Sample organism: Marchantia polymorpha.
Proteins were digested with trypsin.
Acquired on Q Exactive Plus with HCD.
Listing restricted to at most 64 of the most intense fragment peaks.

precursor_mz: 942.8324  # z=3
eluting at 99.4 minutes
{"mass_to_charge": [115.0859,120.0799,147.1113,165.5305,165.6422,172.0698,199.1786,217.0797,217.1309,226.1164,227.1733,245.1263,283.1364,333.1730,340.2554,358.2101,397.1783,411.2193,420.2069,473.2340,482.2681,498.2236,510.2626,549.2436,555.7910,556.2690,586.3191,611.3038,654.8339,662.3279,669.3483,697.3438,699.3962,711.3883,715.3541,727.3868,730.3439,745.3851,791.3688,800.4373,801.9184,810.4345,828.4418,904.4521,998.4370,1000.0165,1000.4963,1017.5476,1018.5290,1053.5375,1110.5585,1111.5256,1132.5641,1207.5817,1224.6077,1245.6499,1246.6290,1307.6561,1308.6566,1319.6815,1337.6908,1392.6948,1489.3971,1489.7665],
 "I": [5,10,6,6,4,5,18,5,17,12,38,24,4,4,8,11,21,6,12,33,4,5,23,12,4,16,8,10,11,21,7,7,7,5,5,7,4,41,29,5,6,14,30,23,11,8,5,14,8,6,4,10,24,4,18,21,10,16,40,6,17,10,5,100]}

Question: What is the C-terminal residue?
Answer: Lysine, K.

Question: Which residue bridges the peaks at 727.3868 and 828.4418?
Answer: They sit 101.0550 apart, and that matches threonine (T) (residue mass 101.0477).

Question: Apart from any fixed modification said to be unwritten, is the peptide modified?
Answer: Yes - deamidation on N4.

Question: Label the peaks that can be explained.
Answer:
y1	147.1113
y3	333.1730
y4	420.2069
y5	549.2436
y6	662.3279
y7	791.3688
y8	904.4521
y9	1017.5476
y10	1132.5641
y11	1245.6499
y12	1392.6948
y13	1489.7665
y13++	745.3851
y14++	801.9184
y18++	1000.0165
b2	227.1733
b3	340.2554
b8	727.3868
b9	828.4418
b11	1053.5375
b12	1110.5585
b13	1224.6077
b14	1337.6908
y9-NH3	1000.4963
b9-H2O	810.4345
b13-NH3	1207.5817
b14-H2O	1319.6815
a2	199.1786
a8	699.3962
a9	800.4373
internal-GN	172.0698
internal-ES	217.0797
internal-PF-CO	217.1309
internal-PQ	226.1164
internal-PF	245.1263
internal-PQG	283.1364
internal-IPF	358.2101
internal-PQGN	397.1783
internal-PFLD	473.2340
internal-PQGNI	510.2626
internal-PFLDL	586.3191
imm. F	120.0799

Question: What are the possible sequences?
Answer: LLLN(+0.98)GSGATPQGNIPFLDLLEIESGEK
Match confidence: strong